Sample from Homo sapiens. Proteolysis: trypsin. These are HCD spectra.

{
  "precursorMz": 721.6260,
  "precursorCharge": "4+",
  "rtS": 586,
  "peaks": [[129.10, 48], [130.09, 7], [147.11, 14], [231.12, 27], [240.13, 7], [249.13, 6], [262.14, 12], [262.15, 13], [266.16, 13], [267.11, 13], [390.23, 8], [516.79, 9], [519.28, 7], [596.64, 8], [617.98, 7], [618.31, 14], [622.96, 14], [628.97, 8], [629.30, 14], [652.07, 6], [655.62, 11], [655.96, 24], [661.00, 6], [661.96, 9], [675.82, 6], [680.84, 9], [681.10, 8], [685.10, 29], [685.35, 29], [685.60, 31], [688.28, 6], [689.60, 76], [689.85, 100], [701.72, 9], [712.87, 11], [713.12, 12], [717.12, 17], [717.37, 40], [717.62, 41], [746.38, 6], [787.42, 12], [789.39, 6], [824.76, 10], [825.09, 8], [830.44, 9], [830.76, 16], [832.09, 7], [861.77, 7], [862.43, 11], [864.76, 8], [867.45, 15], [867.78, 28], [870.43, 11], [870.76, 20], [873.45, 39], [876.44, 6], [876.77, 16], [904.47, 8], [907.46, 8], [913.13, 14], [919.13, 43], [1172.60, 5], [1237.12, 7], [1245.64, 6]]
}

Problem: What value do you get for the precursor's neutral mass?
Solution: Evaluating 4 × (m/z − 1.00728) gives 2882.475 Da.

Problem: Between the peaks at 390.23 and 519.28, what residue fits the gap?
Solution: That is a gap of 129.05, so it matches glutamate (E) (residue mass 129.04).

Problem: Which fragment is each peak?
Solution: y1-H2O = 129.10, y1-NH3 = 130.09, y1 = 147.11, b2-NH3 = 249.13, y2 = 262.14, b2 = 266.16, y3 = 390.23, y8 2+ = 516.79, y4 = 519.28, b15 3+ = 617.98, b15 3+ isotope = 618.31, y22 4+ = 689.60, y22 4+ isotope = 689.85, p-H2O 4+ = 717.12, p-NH3 4+ = 717.37, p-NH3 4+ isotope = 717.62, b18 3+ = 746.38, y19 3+ = 787.42, y20 3+ = 830.44, b20 3+ = 832.09, y21 3+ = 873.45, y7 = 904.47, b22 3+ = 913.13, y22 3+ = 919.13

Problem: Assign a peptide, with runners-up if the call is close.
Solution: KHEEEEAKAEREKKEKEQKEKDK
Conf.: high, 99%